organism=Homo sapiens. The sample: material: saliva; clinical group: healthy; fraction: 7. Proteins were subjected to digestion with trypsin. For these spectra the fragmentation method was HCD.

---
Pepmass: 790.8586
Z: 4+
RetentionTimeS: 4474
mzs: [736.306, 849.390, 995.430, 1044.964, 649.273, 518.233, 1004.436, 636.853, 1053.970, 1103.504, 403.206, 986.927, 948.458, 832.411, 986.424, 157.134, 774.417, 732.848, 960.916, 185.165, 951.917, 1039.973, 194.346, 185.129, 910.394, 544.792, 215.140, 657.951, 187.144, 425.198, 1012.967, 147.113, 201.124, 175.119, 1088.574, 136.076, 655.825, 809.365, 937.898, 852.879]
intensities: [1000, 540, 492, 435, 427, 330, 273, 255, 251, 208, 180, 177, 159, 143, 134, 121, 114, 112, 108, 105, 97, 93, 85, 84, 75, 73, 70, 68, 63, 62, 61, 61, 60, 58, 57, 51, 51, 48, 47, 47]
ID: (+42.01)-MFFDAELSQM(+15.99)QTHVSDTSVVLSMDNNR
Assignment confidence: 60%
Lower-ranked matches: (+42.01)-M(+15.99)FFDAELSQMQTHVSDTSVVLSMDNNR 30%
Measured neutral mass: 3159.405 Da
Identified fragments for the first candidate:
ion	m/z
y1	175.119
internal LS	201.124
y3	403.206
y7++	425.198
y4	518.233
y5	649.273
y6	736.306
y7	849.390
y8	948.458